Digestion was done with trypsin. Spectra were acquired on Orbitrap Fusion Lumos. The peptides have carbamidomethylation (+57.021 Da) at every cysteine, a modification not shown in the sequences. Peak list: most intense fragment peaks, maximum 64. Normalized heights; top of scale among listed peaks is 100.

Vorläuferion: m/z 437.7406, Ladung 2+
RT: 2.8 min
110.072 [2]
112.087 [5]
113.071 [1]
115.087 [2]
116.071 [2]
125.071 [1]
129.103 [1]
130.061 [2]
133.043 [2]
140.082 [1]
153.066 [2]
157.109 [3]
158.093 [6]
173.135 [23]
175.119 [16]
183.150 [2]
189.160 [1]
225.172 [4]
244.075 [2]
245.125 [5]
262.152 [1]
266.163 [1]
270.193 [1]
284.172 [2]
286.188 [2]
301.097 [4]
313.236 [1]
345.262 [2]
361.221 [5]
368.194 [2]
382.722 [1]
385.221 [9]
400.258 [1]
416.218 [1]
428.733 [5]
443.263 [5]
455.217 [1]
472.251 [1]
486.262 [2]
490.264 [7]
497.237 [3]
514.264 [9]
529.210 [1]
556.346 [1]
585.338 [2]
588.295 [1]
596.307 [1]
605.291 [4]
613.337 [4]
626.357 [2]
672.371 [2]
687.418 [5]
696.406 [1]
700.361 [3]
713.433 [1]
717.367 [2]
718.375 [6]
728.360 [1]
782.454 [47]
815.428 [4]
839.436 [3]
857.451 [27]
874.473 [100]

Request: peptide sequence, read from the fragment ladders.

Precursor (2+) at m/z 437.7406: neutral mass 873.467 Da.

Reading from the C-terminal end, the y series starts at water plus a proton (19.018):
y1 175.119: +156.101 = R
y2 262.152: +87.033 = S
y3 361.221: +99.069 = V
y4 490.264: +129.043 = E
y5 605.291: +115.027 = D
y6 718.375: +113.084 = L/I
Whole peptide (MH+) minus the last y ion: 156.10 = R

The b ions, taken from the N-terminus, build up from a proton (1.007):
b2 270.193: +269.186 = a gap, perhaps L/I + R
b3 385.221: +115.028 = D
b4 514.264: +129.043 = E
b5 613.337: +99.073 = V
b6 700.361: +87.024 = S
Gap between the last b ion and the whole peptide (MH+, less water): 156.10 = R

Peptide match RLDEVSR; calc. mass 873.467 Da. The masses do not tell L from I, so that choice is not read from the ladders.

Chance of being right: 99%
Fragment ions:
m/z 112.087: imm R-17
m/z 157.109: y1-18
m/z 158.093: y1-17
m/z 175.119: y1
m/z 245.125: y2-17
m/z 262.152: y2
m/z 270.193: b2
m/z 361.221: y3
m/z 368.194: b3-17
m/z 385.221: b3
m/z 428.733: p-18(2+)
m/z 472.251: y4-18
m/z 490.264: y4
m/z 497.237: b4-17
m/z 514.264: b4
m/z 585.338: a5
m/z 596.307: b5-17
m/z 605.291: y5
m/z 613.337: b5
m/z 672.371: a6
m/z 700.361: b6
m/z 718.375: y6
m/z 874.473: p